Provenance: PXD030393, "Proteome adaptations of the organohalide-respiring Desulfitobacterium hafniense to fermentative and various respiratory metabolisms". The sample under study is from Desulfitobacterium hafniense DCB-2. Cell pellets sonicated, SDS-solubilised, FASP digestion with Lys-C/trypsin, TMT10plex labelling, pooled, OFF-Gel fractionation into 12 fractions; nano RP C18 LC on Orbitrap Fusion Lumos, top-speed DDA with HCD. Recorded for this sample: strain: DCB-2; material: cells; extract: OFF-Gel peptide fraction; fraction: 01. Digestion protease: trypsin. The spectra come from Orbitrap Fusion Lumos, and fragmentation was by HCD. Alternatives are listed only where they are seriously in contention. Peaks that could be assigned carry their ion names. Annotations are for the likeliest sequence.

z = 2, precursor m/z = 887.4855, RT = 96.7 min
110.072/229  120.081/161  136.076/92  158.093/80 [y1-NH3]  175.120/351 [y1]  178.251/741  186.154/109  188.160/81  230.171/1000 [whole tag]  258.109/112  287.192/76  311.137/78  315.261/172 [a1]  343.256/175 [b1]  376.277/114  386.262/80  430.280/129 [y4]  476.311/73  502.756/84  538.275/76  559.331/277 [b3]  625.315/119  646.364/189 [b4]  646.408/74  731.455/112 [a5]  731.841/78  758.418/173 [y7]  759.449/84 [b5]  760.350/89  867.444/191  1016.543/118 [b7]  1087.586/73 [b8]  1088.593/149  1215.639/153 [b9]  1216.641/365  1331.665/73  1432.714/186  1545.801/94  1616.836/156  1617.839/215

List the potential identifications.
[TMT6plex]-LTDSIQEAQEALAR - near certain

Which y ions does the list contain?
y1, y4 and y7.

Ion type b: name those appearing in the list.
b1, b3, b4, b5, b7, b8 and b9.

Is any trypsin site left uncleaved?
Missed sites: 0.